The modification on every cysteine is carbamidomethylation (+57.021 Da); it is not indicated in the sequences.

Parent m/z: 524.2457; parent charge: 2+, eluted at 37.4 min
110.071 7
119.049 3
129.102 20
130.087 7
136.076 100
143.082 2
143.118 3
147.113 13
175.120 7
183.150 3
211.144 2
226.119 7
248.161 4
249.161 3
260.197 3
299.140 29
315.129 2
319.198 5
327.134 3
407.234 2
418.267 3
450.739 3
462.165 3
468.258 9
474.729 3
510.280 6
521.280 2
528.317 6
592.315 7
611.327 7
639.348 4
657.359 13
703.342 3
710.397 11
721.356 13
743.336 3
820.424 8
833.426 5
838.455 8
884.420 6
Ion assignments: y1-H2O (129.10), y1-NH3 (130.09), imm Y (136.08), y1 (147.11), y2 (260.20), a2 (299.14), int EAN (315.13), b2 (327.13), y3 (407.23), int EANM[Oxidation] (462.17), y4 (521.28), y5-CH4SO (528.32), y5 (592.32), y6-CH4SO (657.36), y6-H2O (703.34), y6 (721.36), y7-CH4SO (820.42), y7 (884.42)
Match: YYEANM[Oxidation]IK
Confidence: confident
PTMs: oxidation on M6 | Formula: C47H70N10O15S | Calculated mass: 1046.4743 Da | Precursor error: +2.4 ppm | Measured neutral mass: 1046.477 Da
Further peaks fit a co-eluting peptide: LPQVTPHTR (2+), giving y1 (175.12), b2 (211.14), y4 (510.28), y5 (611.33), y6 (710.40), y7 (838.46)

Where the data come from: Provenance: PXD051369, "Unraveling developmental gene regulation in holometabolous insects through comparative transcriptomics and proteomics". The sample is from Bombyx mori. Sample details: material: whole animal; time: pupa, day 3 post-pupation; stage: pupa. Digest: trypsin. Acquired on Orbitrap Exploris 480 with HCD.